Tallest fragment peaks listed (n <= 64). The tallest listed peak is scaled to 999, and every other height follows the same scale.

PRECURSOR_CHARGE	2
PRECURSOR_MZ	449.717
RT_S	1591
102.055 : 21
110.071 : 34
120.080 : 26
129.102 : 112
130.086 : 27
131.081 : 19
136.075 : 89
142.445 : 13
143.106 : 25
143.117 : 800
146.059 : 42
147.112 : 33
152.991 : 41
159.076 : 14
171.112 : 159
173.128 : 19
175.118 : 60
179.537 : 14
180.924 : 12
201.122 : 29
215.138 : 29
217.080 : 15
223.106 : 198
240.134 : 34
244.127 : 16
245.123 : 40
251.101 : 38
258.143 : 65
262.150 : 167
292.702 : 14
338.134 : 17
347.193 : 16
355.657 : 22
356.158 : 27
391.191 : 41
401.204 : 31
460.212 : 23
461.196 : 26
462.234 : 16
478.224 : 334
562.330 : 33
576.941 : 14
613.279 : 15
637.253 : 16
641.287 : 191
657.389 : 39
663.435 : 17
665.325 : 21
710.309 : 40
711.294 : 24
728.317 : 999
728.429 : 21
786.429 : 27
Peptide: GISYSESR
Estimated confidence: 0.99
Alternative assignments: nothing close
Mods: none
Calculated monoisotopic mass: 897.4192 Da
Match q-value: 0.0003
Species: Blautia producta
Measured neutral mass: 897.419 Da
Fragment matches:
| m/z | ion |
|---|---|
| 175.118 | y1 |
| 262.150 | y2 |
| 391.191 | y3 |
| 478.224 | y4 |
| 641.287 | y5 |
| 728.317 | y6 |
| 171.112 | b2 |
| 258.143 | b3 |
| 245.123 | y2-NH3 |
| 460.212 | y4-H2O |
| 461.196 | y4-NH3 |
| 710.309 | y6-H2O |
| 711.294 | y6-NH3 |
| 355.657 | y6-H2O^2+ |
| 240.134 | b3-H2O |
| 143.117 | a2 |
| 173.128 | internal-IS-CO |
| 201.122 | internal-IS |
| 217.080 | internal-SE |
| 223.106 | internal-SY-CO |
| 251.101 | internal-SY |
| 338.134 | internal-SYS |
| 102.055 | immonium E |
| 136.075 | immonium Y |

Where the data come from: The origin of the sample is Blautia producta ATCC 27340 = DSM 2950. Cells were lysed by freeze-thaw in guanidine buffer. Large proteins were depleted by ACN precipitation with NaCl/TFA (acidic) or TEAB (basic). Samples were trypsin-digested for bottom-up C18 nanoLC-MS/MS (Q Exactive Plus, DDA HCD) or run intact by top-down C4 LC-FAIMS-MS/MS (Orbitrap Fusion Lumos). Experimental condition: strain: DSM 2950; genome: CP039126; material: cells; time: exponential phase; medium: YCFA; extract: low-molecular-weight fraction, basic depletion (ACN/TEAB). Cleavage enzyme: trypsin. Fragment ions were generated by HCD.